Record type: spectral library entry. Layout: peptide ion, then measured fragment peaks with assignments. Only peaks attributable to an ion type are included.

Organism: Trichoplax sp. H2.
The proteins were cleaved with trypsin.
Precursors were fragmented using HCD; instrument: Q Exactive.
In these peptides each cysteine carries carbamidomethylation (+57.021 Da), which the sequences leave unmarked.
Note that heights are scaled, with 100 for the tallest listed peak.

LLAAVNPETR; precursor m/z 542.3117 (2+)
86.097; 100% [imm L/I] | 87.056; 1% [imm N] | 112.086; 1% [imm R-NH3] |
115.087; 2% [internal AA-CO] | 143.081; 4% [internal AA] | 143.118; 1% [internal AV-CO] |
157.133; 2% [internal LA-CO] | 171.112; 1% [internal AV] | 175.119; 4% [y1] |
185.128; 6% [internal LA] | 199.180; 89% [a2] | 212.103; 1% [internal NP] |
214.118; 2% [internal VN] | 227.175; 47% [b2] | 242.150; 5% [internal AAV] |
256.164; 6% [internal LAA] | 276.166; 13% [y2] | 298.212; 19% [b3] |
308.656; 2% [y5²⁺] | 341.253; 2% [a4] | 355.232; 4% [internal LAAV] |
369.249; 4% [b4] | 502.261; 18% [y4] | 599.275; 2% [y5-NH3] |
616.306; 24% [y5] | 715.371; 19% [y6] | 786.409; 20% [y7] |
857.446; 53% [y8]
Estimated probability: 99%

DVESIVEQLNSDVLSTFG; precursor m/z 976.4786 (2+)
173.129; 6% [internal SI-CO] | 187.107; 47% [a2] | 201.124; 7% [internal SI] |
213.160; 5% [internal IV] | 215.102; 49% [b2] | 221.128; 52% [internal TF-CO] |
223.108; 95% [y2] | 229.118; 11% [internal VE] | 249.123; 23% [internal TF] |
306.143; 5% [y3-H2O] | 324.157; 18% [y3] | 344.145; 37% [b3] |
357.177; 6% [internal VEQ] | 413.165; 78% [b4-H2O] | 415.220; 9% [internal SDVL] |
416.176; 10% [internal NSDV] | 431.179; 46% [b4] | 516.267; 8% [a5] |
524.269; 7% [y5] | 526.252; 100% [b5-H2O] | 544.260; 27% [b5] |
625.321; 12% [b6-H2O] | 643.330; 42% [b6] | 772.358; 10% [b7] |
882.410; 7% [b8-H2O] | 900.435; 7% [b8] | 1013.504; 18% [b9] |
1214.588; 11% [b11]
Estimated probability: 99%